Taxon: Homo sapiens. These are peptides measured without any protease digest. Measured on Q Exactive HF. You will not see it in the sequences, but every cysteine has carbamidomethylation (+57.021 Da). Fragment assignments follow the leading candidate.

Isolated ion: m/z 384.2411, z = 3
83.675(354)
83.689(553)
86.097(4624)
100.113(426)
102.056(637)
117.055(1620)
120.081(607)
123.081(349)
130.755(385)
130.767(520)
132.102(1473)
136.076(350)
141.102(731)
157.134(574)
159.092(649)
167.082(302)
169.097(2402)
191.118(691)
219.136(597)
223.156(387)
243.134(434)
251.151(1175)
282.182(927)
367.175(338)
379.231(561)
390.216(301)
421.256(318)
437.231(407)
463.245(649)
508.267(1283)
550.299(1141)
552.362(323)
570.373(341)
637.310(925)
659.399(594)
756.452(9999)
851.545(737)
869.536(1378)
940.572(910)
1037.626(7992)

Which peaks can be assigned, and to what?
86.097 immonium L/I; 141.102 internal PA-CO; 159.092 immonium W; 169.097 internal PA; 282.182 b3; 379.231 internal PALP; 552.362 internal PGIRK; 659.399 y5; 756.452 y6; 869.536 y7; 940.572 y8; 1037.626 y9

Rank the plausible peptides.
LPALPGIRKW
Posterior probability: 99%
Next best: nothing close